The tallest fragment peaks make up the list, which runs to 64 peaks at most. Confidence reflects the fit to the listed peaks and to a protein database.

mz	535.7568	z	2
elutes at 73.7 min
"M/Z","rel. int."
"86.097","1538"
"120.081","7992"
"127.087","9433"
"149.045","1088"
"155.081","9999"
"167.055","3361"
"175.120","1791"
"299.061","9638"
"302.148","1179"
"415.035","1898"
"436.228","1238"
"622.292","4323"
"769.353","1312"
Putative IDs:
- GPFFGEFGGR | 99%
Modified residues: none | Chemical formula: C51H67N13O13 | Calculated mass: 1069.4981 Da | Precursor mass error: +0.9 ppm | Explained intensity: 68% | Bond coverage: 5 of 9 | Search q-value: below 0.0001 | Neutral mass: 1069.499 Da | Residues whose order the peaks leave open: G1-P2, G5-E6, F7-G9
Fragment assignments: {"120.081": "Imm-F", "127.087": "a2", "155.081": "b2", "175.120": "y1", "302.148": "b3", "436.228": "y4", "622.292": "y6", "769.353": "y7"}

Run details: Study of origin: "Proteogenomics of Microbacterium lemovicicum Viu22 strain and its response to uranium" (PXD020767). Sample from Microbacterium sp. LEw-1055. Experimental condition: strain: Viu22. Digestion: trypsin. Instrument = Q Exactive HF.